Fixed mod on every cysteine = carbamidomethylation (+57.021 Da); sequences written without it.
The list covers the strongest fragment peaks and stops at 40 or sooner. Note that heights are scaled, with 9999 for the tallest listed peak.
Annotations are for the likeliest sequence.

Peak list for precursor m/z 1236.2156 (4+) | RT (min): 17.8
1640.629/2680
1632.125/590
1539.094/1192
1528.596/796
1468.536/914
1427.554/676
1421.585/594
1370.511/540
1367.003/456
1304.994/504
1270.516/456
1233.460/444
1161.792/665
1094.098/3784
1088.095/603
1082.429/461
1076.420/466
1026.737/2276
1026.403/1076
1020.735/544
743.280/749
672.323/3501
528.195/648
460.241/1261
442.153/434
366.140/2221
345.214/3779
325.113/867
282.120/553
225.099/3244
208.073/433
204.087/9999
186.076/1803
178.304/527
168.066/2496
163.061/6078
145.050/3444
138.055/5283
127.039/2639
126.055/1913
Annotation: 345.214 y3+, 460.241 y4+, 672.323 y6+, 225.099 b2+, 282.120 b3+, 442.153 b4+, 743.280 b7+, 1233.460 b11+, 1370.511 b12+, 1367.003 b24++, 138.055 HexNAc fragment, 168.066 HexNAc-2H2O, 186.076 HexNAc-H2O, 204.087 HexNAc, 366.140 HexHexNAc, 528.195 Hex2HexNAc, 1026.403 Y0+++, 1094.098 Y1+++, 1161.792 Y2+++, 1539.094 Y0++, 1640.629 Y1++, 1026.737 Y0+++ 13C
Sequence: SHGCTAEGLCCHSECLGN(HexNAc2Hex9)CSQPDDPTK (90%)
Formula: C188H301N41O103S5 | Theoretical neutral mass: 4940.8179 Da | Error: +3.1 ppm | Intensity explained: 69% | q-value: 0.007 | Source protein: Insulin receptor (INSR, P06213) | Protein's organism: Homo sapiens | Neutral mass: 4940.833 Da

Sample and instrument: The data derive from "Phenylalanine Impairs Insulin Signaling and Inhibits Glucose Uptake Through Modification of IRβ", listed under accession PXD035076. Species: Homo sapiens. The sample: strain: HepG2; material: cells; genotype: ectopic expression of FLAG-tagged insulin receptor; extract: anti-FLAG immunoprecipitation of insulin receptor, on-bead trypsin digest. enzyme=trypsin. Acquired on Orbitrap Fusion Lumos with HCD.